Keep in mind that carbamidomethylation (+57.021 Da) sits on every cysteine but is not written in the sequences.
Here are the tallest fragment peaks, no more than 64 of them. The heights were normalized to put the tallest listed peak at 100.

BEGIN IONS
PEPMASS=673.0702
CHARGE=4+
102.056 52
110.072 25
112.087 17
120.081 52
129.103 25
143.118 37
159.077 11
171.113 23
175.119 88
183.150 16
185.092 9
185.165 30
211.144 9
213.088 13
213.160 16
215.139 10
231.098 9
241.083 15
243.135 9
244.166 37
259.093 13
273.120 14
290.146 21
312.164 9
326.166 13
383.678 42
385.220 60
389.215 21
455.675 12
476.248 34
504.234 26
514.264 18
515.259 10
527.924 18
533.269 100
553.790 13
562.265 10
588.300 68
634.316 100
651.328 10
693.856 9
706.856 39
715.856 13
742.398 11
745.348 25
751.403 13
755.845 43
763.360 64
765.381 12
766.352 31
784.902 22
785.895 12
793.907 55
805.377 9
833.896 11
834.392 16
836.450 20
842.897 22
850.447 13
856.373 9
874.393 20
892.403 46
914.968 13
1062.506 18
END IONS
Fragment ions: 175.119 -> y1 +R, 290.146 -> y2 +D, 389.215 -> y3 +V, 476.248 -> y4 +S, 533.269 -> y5 +G, 634.316 -> y6 +T, 763.360 -> y7 +E, 892.403 -> y8 +E, 1062.506 -> y10 +GL, 385.220 -> b3 +RID, 514.264 -> b4 +E, 651.328 -> b5 +H, 326.166 -> b5++, 766.352 -> b6 +D, 383.678 -> b6++, 553.790 -> b9++ +IAR, 842.897 -> b15++, 562.265 -> b15+++, 273.120 -> y2-NH3, 515.259 -> y5-H2O, 745.348 -> y7-H2O, 874.393 -> y8-H2O, 588.300 -> b10-H3PO4++, 715.856 -> b13-H3PO4++, 755.845 -> b13-H2O++, 805.377 -> b14-H2O++, 793.907 -> b15-H3PO4++, 833.896 -> b15-H2O++, 850.447 -> b16-H3PO4++, 914.968 -> b17-H3PO4++, 143.118 -> int. GL-CO, 159.077 -> int. GT, 171.113 -> int. GL, 213.088 -> int. ET-H2O, 215.139 -> int. LE-CO, 231.098 -> int. ET, 241.083 -> int. EE-H2O, 243.135 -> int. LE, 259.093 -> int. EE, 102.056 -> Imm-E, 110.072 -> Imm-H, 112.087 -> Imm-R-NH3, 834.392 -> b15-H2O++ 13C
Leading candidate: RIDEHDIARS[Phospho]PGTVGLEETGSVDR [very likely]
Modified residues: phosphorylation on S10
Formula: C107H178N35O44P
Matched intensity: 76%
Organism: Neurospora crassa

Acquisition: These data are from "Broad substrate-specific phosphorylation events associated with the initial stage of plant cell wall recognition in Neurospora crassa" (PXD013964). Species of origin: Neurospora crassa. Sample details: strain: FGSC 2489; genotype: wild type; medium: Vogel's salts, pre-grown on 2% sucrose; treatment: D-glucose; dose: 2 mM; time: 2 minute; extract: IMAC phosphopeptide enrichment. Digestion was done with trypsin. Note that the instrument was Q Exactive.